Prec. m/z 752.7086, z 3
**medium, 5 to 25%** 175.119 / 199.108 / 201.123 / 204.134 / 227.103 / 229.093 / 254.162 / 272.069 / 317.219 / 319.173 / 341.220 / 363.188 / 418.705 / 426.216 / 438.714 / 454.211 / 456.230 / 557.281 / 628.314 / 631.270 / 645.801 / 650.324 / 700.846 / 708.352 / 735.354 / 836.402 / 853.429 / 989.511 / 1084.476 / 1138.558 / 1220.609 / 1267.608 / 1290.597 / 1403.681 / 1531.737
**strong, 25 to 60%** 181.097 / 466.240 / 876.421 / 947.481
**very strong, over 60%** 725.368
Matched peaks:
175.119: y1
319.173: y3
456.230: y4
557.281: y5
628.314: y6
725.368: y7
363.188: y7^2
853.429: y8
1138.558: y11
1267.608: y12
254.162: b2
466.240: b4
650.324: b6
876.421: b8
438.714: b8^2
989.511: b9
1290.597: b12
645.801: b12^2
1403.681: b13
1531.737: b14
836.402: y8-NH3
418.705: y8-NH3^2
199.108: internal PE-CO
227.103: internal PE
Match: PRPDPSPEIEGDLQPATHGSR
Confidence: 90%
Molecular formula: C95H150N30O34
Monoisotopic mass: 2255.0931 Da
Mass error: +4.8 ppm
Intensity explained: 63%
Neutral mass: 2255.104 Da

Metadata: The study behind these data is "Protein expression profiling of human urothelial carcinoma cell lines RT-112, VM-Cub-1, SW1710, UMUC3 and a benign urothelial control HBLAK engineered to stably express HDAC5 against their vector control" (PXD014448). Derived from Homo sapiens. Experimental condition: strain: UM-UC-3; material: cultured cells; genotype: empty vector control; health: urothelial carcinoma; medium: DMEM GlutaMAX with 10% fetal calf serum. Digested with trypsin. Spectra from Q Exactive, fragmentation method HCD.